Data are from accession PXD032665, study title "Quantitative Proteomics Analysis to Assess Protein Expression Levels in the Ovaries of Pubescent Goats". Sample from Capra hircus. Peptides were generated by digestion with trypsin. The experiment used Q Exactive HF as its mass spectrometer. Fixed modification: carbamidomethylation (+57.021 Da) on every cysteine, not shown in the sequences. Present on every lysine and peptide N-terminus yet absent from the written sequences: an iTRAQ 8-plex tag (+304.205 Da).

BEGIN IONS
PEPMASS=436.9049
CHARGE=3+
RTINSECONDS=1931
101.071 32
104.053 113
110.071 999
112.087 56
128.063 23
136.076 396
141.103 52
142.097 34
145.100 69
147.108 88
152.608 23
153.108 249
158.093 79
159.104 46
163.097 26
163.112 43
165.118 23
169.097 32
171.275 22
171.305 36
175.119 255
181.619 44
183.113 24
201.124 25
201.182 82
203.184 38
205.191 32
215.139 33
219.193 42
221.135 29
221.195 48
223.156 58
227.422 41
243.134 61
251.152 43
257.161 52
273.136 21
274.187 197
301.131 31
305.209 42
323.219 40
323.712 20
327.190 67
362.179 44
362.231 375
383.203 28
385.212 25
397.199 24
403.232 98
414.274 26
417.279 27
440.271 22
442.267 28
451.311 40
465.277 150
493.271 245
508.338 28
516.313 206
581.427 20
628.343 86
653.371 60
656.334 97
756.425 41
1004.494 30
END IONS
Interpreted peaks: immonium M (104.053) | immonium H (110.071) | immonium R-NH3 (112.087) | immonium Y (136.076) | y1-NH3 (158.093) | y1 (175.119) | int. LE-CO (215.139) | int. HL-CO (223.156) | int. LE (243.134) | int. HL (251.152) | y2-NH3 (257.161) | int. YH-CO (273.136) | y2 (274.187) | int. YH (301.131) | y5++ (327.190) | b1 (362.231) | y3-H2O (385.212) | b4++ (397.199) | y3 (403.232) | a2 (465.277) | b2 (493.271) | y4 (516.313) | a3 (628.343) | y5 (653.371) | b3 (656.334)
Ranked matches:
#1 GMYHLEVR (99%)
Mods: only the fixed ones; Elemental formula: C51[13C]7H93N16[15N]O15S; Calculated mass: 1307.6963 Da; Error: -2.6 ppm; Measured neutral mass: 1307.693 Da; Stretches of unproven order: none